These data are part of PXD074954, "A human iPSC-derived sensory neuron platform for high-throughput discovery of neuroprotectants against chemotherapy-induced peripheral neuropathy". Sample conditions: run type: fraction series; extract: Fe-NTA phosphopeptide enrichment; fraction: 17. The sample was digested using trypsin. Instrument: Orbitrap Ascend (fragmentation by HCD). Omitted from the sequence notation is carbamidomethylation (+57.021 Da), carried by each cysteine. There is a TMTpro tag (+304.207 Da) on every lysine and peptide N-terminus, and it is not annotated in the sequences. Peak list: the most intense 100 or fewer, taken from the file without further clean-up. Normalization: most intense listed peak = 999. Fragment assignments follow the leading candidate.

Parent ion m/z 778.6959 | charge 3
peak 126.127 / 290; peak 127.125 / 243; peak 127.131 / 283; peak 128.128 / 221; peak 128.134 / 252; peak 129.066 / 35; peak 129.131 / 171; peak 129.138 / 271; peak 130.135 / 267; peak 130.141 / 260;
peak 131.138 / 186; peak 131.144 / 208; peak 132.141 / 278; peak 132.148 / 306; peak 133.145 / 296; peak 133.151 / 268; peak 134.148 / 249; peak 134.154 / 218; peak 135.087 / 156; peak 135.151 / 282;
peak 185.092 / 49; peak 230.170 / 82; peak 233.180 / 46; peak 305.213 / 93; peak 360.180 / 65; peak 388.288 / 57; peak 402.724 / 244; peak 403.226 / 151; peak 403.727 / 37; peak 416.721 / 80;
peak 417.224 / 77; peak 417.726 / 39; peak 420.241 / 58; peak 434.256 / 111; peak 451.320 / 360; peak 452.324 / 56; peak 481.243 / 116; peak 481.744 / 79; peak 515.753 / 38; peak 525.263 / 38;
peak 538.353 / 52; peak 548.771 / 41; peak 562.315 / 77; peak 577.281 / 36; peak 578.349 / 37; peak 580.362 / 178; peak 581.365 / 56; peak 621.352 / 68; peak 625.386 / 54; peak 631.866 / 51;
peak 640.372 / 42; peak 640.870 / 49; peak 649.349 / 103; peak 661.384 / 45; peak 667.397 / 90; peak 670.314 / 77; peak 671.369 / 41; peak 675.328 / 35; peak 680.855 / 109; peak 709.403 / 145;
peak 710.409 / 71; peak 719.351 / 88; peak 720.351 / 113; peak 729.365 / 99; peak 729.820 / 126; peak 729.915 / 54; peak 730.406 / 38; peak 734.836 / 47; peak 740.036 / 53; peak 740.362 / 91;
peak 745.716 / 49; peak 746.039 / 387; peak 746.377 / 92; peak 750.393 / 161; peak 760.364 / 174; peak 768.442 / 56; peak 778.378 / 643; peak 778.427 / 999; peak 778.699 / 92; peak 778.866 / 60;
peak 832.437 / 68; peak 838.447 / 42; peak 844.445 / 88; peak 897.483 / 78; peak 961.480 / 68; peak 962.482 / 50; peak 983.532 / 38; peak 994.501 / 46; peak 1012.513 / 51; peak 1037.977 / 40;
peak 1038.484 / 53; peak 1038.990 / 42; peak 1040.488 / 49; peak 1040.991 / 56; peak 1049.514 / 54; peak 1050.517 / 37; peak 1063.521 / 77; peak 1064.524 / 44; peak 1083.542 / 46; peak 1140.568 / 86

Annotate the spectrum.
y1 +K at 451.320, y2 +E at 580.362, y3 +S at 667.397, y4 +T at 768.442, y5 +E at 897.483, y6 +D at 1012.513, y7 +A at 1083.542, y8 +G at 1140.568, b1 +E at 434.256, b3 +LN at 661.384, y6-H2O at 994.501, b4-H3PO4 at 730.406, b5-H3PO4 at 844.445, b7-H3PO4++ at 548.771, b8-H3PO4++ at 577.281, b10-H3PO4++ at 670.314, b11-H3PO4++ at 734.836, parent-H3PO4+++ at 746.039, parent+++ at 778.699, whole tag at 305.213, reporter ion at 126.127, reporter ion at 127.125, reporter ion at 127.131, reporter ion at 128.128, reporter ion at 128.134, reporter ion at 129.131, reporter ion at 129.138, reporter ion at 130.135, reporter ion at 130.141, reporter ion at 131.138, reporter ion at 131.144, reporter ion at 132.141, reporter ion at 132.148, reporter ion at 133.145, reporter ion at 133.151, reporter ion at 134.148, reporter ion at 134.154, reporter ion at 135.151, y1 isotope at 452.324, y2 isotope at 581.365, parent-H3PO4+++ isotope at 746.377

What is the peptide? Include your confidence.
ELNS(ph)NHDGADETSEK
Estimated confidence: 0.99
Alternatives: nothing close

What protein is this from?
Isoform 2 of Protein SET (SET, Q01105-2), residues 12 to 26.

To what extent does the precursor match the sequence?
The calculated m/z equals 778.6963; accordingly, the error equals -0.5 ppm.

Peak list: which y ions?
y1, y2, y3, y4, y5, y6, y7 and y8.

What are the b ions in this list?
b1 and b3.